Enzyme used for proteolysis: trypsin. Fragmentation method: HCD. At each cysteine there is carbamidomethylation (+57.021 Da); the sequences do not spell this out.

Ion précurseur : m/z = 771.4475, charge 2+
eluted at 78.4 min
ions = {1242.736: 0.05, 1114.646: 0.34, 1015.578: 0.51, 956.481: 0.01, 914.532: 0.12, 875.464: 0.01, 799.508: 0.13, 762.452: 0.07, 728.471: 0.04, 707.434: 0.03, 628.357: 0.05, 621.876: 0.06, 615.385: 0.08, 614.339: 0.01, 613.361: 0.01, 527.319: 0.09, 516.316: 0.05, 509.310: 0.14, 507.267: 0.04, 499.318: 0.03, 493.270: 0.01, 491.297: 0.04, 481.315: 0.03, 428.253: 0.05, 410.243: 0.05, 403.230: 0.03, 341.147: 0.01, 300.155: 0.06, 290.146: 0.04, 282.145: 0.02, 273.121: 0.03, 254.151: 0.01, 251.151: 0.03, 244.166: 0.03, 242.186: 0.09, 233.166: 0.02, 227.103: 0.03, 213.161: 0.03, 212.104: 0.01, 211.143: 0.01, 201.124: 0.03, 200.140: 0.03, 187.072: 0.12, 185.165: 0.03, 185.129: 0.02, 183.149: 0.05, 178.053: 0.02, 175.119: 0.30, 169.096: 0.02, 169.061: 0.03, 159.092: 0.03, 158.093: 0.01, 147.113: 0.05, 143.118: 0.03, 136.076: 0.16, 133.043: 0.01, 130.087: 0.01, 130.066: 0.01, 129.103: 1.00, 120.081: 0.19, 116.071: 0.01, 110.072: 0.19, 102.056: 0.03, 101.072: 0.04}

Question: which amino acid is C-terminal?
Arginine, R.

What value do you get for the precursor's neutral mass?
1540.880 Da, found by subtracting 1.00728 from the m/z and multiplying the difference by 2.

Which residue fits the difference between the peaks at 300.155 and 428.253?
The gap equals 128.098 and corresponds to lysine (K), which has a residue mass of 128.095.

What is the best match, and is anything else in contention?
  EGLKVTDAIVLLDR - secure

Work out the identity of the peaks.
{"y1": 175.119, "y2": 290.146, "y3": 403.230, "y4": 516.316, "y5": 615.385, "y6": 728.471, "y7": 799.508, "y8": 914.532, "y9": 1015.578, "y10": 1114.646, "y11": 1242.736, "y11++": 621.876, "b2": 187.072, "b3": 300.155, "b4": 428.253, "b5": 527.319, "b6": 628.357, "y1-NH3": 158.093, "y2-NH3": 273.121, "y11-NH3++": 613.361, "b2-H2O": 169.061, "b3-H2O": 282.145, "b4-H2O": 410.243, "b5-H2O": 509.310, "a1": 102.056, "p-H2O++": 762.452, "int AI": 185.129, "int IV-CO": 185.165, "int VT": 201.124, "int IV": 213.161, "int LK": 242.186}

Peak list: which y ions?
y1, y2, y3, y4, y5, y6, y7, y8, y9, y10 and y11.

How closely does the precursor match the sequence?
Calculated m/z 771.4485 implies an error of -1.3 ppm.